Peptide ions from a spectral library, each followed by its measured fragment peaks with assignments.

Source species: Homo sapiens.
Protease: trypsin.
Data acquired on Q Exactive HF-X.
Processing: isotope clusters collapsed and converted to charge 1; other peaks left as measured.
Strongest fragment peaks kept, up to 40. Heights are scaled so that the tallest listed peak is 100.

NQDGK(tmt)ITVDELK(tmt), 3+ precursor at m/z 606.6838
[
• {110.07, 11}
• {115.05, 10}
• {132.08, 51}
• {173.13, 14}
• {175.12, 8}
• {184.07, 7}
• {209.06, 15}
• {214.29, 11}
• {226.08, 29} "b2-NH3"
• {230.17, 100} "cleaved tag"
• {243.11, 22} "b2"
• {282.07, 7}
• {313.24, 21}
• {320.69, 8}
• {324.08, 13}
• {330.27, 12}
• {369.19, 24}
• {376.28, 78} "y1"
• {415.29, 20} "internal-GK(tmt)"
• {489.36, 50} "y2"
• {502.32, 8}
• {528.37, 8} "internal-GK(tmt)I"
• {600.39, 13} "y3-H2O"
• {611.41, 6}
• {615.40, 8}
• {618.40, 46} "y3"
• {641.35, 12}
• {643.40, 10} "internal-DGK(tmt)I"
• {668.36, 7}
• {726.44, 10}
• {733.43, 58} "y4"
• {738.36, 17}
• {742.51, 11}
• {755.39, 6} "b5-NH3"
• {772.42, 12} "b5"
• {832.50, 34} "y5"
• {933.55, 25} "y6"
• {1059.62, 32}
• {1460.91, 22} "y9"
• {1575.94, 21} "y10"
]
Probability: 99%